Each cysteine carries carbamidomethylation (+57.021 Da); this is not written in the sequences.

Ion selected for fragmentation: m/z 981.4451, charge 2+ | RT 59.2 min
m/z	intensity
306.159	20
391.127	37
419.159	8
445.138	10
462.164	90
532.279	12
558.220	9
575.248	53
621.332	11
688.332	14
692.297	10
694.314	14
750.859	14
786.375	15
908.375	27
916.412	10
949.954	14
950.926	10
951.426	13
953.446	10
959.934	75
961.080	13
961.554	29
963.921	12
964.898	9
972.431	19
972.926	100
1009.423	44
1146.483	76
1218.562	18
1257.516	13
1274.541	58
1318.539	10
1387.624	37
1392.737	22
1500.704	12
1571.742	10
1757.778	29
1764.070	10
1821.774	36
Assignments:
306.159 → y2
391.127 → b3
462.164 → b4
575.248 → b5
688.332 → b6
692.297 → y5
694.314 → y11++
750.859 → y12++
786.375 → y13++
908.375 → y7
916.412 → y15++
953.446 → b8
972.431 → p-H2O++
972.926 → p-NH3++
1009.423 → y8
1146.483 → y9
1257.516 → y10-NH3
1274.541 → y10
1387.624 → y11
1500.704 → y12
1571.742 → y13
Potential peptides: {"(+43.01)-SMEALLQHTSEQEEMR": "probable"}
Matched intensity: 66%
Organism: Homo sapiens
Neutral mass: 1960.876 Da
Order not fixed by the main ion series: M2-E3, S10-E11, Q12-E14, M15-R16

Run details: The sample was prepared from Homo sapiens. Sample conditions: strain: BT-474; material: cultured breast cancer cells; extract: full proteome, hydrophilic strong anion exchange fractionation; fraction: 17. How were the ions fragmented? By HCD.